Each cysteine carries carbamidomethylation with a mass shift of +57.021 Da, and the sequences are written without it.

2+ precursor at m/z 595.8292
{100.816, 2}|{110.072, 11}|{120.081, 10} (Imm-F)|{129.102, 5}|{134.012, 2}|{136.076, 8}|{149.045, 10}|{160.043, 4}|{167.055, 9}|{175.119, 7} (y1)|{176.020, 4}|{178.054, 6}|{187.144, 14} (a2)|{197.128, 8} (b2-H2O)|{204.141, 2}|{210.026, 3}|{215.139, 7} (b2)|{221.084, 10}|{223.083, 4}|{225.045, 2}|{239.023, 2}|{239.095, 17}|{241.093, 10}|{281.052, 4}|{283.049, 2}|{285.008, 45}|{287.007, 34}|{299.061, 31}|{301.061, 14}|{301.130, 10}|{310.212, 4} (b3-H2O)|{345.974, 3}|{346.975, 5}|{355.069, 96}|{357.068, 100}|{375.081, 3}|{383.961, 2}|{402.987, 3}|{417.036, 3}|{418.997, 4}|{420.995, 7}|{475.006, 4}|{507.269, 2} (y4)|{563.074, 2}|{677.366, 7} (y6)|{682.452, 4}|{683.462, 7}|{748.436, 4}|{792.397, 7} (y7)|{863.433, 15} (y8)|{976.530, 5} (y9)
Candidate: LTLADGLFGQR
Estimated confidence: fairly high, 90%
Alternatives: none
PTMs: none
Chemical formula: C53H87N15O16
Mass error: -1.4 ppm
Measured neutral mass: 1189.644 Da

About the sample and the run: Digest: trypsin. Spectrometer: Orbitrap Fusion. Where isotope peaks gave a fragment's charge, it was converted to its singly charged m/z.